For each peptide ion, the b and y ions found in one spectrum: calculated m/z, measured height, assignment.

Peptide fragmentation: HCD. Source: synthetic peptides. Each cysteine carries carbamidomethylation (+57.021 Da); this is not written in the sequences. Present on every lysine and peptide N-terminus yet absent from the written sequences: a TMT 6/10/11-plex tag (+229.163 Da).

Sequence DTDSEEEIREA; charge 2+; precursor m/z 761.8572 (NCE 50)
219.098(0.03) y2
345.197(0.61) b1
375.199(0.17) y3
446.245(0.15) b2
488.283(0.42) y4
561.272(1.00) b3
617.325(0.11) y5
648.304(0.35) b4
746.368(0.09) y6
777.346(0.54) b5
906.389(0.33) b6
962.443(0.12) y8
1035.432(0.13) b7
1178.517(0.03) y10

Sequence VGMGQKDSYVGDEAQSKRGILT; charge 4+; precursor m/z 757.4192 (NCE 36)
329.239(0.40) b1
386.260(0.13) b2
517.301(0.13) b3
530.323(0.13) b6^2
574.322(0.07) b4
587.836(0.87) b7^2
601.875(0.53) y9^2
631.352(0.20) b8^2
666.396(1.00) y10^2
702.381(0.13) b5
712.884(0.40) b9^2
752.420(0.13) y12^2
762.418(0.20) b10^2
790.929(0.07) b11^2
801.954(0.07) y13^2
823.440(0.07) b17^3
837.459(0.07) y19^3
848.442(0.73) b12^2
881.139(0.07) y20^3
883.486(0.07) y14^2
900.146(0.27) y21^3
912.964(0.20) b13^2
927.002(0.27) y15^2

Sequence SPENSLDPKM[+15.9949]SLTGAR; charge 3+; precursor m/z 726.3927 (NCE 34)
175.119(0.13) y1
303.178(0.04) y3
317.202(0.30) b1
517.309(0.04) y5
543.298(0.07) b3
603.347(1.00) y9^2
604.341(0.24) y6
657.341(0.04) b4
713.901(0.04) b9^2
744.373(0.07) b5
857.457(0.02) b6
930.988(0.02) y15^2
972.484(0.52) b7

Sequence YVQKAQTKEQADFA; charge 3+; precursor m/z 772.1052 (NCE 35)
237.123(0.15) y2
393.234(0.55) b1
489.313(0.40) b4^2
492.302(0.40) b2
524.831(0.35) b5^2
588.861(0.30) b6^2
620.361(0.25) b3
639.385(0.20) b7^2
847.978(0.15) y11^2
882.535(0.10) b9^2
912.007(0.20) y12^2
946.564(0.10) b10^2
961.541(1.00) y13^2
1037.547(0.15) y7
1039.596(0.10) b12^2
1138.594(0.20) y8
1266.653(0.10) y9
1337.690(0.10) y10

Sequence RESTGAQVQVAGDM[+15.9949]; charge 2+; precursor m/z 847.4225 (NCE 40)
166.053(0.41) y1
281.080(0.20) y2
338.102(0.10) y3
386.271(0.06) b1
409.139(0.12) y4
480.259(0.76) b7^2
508.207(0.02) y5
515.314(0.04) b2
529.793(0.40) b8^2
593.823(1.00) b9^2
602.346(0.01) b3
643.357(0.10) b10^2
678.875(0.05) b11^2
703.394(0.01) b4
707.386(0.02) b12^2
760.415(0.03) b5
764.899(0.07) b13^2
831.452(0.11) b6
959.511(0.23) b7
1058.579(0.15) b8
1186.638(0.11) b9
1285.706(0.02) b10

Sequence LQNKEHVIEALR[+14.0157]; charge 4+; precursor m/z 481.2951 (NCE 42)
189.135(0.39) y1
302.219(0.03) y2
343.254(0.23) b1
373.256(0.20) y3
403.577(0.14) b6^3
426.259(0.01) y7^2
436.599(0.01) b7^3
471.313(0.28) b2
471.810(0.53) b4^2
502.298(0.35) y4
527.309(0.02) y11^3
536.332(1.00) b5^2
585.356(0.07) b3
604.861(0.16) b6^2
615.382(0.47) y5
654.395(0.01) b7^2
714.451(0.16) y6
851.510(0.02) y7